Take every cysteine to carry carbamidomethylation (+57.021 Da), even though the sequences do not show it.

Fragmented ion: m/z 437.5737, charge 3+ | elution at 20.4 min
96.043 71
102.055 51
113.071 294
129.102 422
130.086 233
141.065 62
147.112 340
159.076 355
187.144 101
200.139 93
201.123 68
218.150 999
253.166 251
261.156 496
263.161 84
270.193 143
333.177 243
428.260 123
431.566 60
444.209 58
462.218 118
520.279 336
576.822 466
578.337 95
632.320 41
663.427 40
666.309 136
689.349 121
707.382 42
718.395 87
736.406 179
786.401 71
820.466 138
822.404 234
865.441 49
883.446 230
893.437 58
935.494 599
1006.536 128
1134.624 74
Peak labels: 102.06 -> imm(E), 129.10 -> y1-H2O, 130.09 -> y1-NH3, 141.07 -> b2-H2O, 147.11 -> y1, 159.08 -> b2, 200.14 -> y2-H2O, 201.12 -> y2-NH3, 218.15 -> y2, 263.16 -> b5++, 270.19 -> internal-IR, 333.18 -> y3, 428.26 -> b4, 431.57 -> p-H2O+++, 444.21 -> y4-H2O, 462.22 -> y4, 520.28 -> y10++, 576.82 -> y11++, 632.32 -> y6, 689.35 -> y7, 718.40 -> b8-H2O, 736.41 -> b8, 786.40 -> y8, 865.44 -> y9-H2O, 883.45 -> y9, 1134.62 -> y11-H2O
Match: GTIRPPGGIEN[Deamidated]AK 99%
PTMs: deamidation on N11
Chemical formula: C56H95N17O19
Mass error: +0.2 ppm
Share of listed intensity explained: 66%
Backbone bonds with an ion: 11 of 12
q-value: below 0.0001

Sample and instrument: Taxonomy: Sordaria macrospora. Conditions of this sample: strain: R19027 (wild type); genotype: wild type; genome: PRJNA391581; material: mycelium; time: 7 days; medium: BMM liquid medium; method: trypsin digestion, pH 8. Protease used: trypsin.